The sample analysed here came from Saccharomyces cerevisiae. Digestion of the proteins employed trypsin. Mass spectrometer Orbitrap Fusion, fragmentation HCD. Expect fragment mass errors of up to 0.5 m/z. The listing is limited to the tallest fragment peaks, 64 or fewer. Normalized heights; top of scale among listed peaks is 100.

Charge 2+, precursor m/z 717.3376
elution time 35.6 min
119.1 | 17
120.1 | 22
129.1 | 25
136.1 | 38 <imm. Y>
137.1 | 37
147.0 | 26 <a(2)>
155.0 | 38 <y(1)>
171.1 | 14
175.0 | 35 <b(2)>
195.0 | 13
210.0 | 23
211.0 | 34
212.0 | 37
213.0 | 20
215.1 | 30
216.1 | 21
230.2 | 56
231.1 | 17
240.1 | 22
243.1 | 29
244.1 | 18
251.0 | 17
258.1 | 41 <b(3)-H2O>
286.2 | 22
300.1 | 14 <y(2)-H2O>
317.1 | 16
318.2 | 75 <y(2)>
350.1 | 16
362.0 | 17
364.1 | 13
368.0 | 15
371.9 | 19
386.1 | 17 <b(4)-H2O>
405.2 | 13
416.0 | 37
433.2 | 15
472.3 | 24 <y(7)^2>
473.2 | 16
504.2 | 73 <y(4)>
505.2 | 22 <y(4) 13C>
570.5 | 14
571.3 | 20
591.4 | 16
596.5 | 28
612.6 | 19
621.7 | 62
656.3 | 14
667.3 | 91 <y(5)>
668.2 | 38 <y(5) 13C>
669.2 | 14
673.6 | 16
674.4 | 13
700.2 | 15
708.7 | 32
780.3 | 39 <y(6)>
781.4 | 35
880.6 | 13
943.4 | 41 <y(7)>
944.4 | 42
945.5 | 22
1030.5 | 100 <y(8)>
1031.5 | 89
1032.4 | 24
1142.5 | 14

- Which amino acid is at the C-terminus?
  Lysine (K)

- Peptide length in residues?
  The peptide has 12 residues.

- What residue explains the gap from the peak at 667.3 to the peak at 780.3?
  Difference 113.0, in line with leucine or isoleucine (L/I) (residue mass 113.1).

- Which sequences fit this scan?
  SSTQSYIYGEYK(+8.01)
Reliability: confident
Next best: none

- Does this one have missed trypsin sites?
  No.

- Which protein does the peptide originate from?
  Small ribosomal subunit protein uS2m (MRP4, P32902), residues 204 to 215.

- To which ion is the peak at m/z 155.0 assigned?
  Peak m/z 155.0 -> y(1): the last residue (K), charge 1+.

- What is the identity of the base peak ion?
  m/z 1030.5 is assigned as y(8), that is, the last 8 residues (SYIYGEYK), charge 1+.